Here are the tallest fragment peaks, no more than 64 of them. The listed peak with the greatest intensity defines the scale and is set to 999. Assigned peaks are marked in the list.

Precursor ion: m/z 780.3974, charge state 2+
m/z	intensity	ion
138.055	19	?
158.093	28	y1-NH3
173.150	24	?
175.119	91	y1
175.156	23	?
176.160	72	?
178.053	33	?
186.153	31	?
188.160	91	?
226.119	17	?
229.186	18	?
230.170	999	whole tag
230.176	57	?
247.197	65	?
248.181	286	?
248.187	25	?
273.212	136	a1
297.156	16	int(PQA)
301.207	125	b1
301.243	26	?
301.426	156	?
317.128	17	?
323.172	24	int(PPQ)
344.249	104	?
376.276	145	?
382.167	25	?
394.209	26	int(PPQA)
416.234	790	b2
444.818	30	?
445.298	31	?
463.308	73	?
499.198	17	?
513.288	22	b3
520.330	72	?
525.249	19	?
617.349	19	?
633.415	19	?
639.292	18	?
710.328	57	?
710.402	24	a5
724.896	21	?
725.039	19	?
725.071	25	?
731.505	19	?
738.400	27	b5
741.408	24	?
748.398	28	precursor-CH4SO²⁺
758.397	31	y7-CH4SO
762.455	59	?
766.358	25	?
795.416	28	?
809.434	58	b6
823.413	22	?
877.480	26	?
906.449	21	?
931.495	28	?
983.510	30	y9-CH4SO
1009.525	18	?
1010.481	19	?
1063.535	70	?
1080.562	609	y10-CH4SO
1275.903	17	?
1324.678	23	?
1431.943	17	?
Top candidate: (tmt)-ADPPQAM(ox)NALMR
Estimated probability: 0.60
Competing matches: (tmt)-ADPPQAMNALM(ox)R, probability 0.35
The doubt is over which residue is modified.
Protein: Interleukin enhancer-binding factor 3 (Ilf3, Q9Z1X4); Protein's organism: Mus musculus; Neutral mass: 1558.780 Da

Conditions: Organism(s): Mus musculus. Experimental condition: run type: fraction series; material: hippocampus; time: 12 months of age; extract: RIPA-insoluble fraction (8 M urea, 2% SDS); tmt mix: wild type and N40K transgenic; fraction: 36. Protease used: trypsin. Which instrument and fragmentation? Q Exactive HF and HCD.